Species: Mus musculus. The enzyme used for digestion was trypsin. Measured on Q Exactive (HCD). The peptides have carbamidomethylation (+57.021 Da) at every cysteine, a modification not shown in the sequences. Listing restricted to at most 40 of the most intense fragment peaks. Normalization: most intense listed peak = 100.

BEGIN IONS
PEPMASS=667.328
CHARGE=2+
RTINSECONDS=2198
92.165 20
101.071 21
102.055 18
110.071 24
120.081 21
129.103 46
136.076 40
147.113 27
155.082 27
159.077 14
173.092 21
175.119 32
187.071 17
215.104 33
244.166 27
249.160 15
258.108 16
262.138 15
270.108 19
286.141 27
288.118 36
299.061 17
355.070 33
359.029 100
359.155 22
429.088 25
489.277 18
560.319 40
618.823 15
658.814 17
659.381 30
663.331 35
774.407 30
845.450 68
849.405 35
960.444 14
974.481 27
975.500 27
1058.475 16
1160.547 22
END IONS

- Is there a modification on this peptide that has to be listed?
  Modifications to report: none.

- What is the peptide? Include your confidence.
  VDAAQWASSSSPK
Reliability: very likely, 95%

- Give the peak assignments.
  147.113: y1
244.166: y2
663.331: y7
849.405: y8
215.104: b2
286.141: b3
129.103: y1-H2O
960.444: y9-NH3
658.814: parent-NH3++
101.071: imm(Q)
Likely also present: ATDAEADVASLNR (2+), giving b2 173.092, y1 175.119, b3 288.118, b4 359.155, y4 489.277, y5 560.319, y6 659.381, y7 774.407, y8 845.450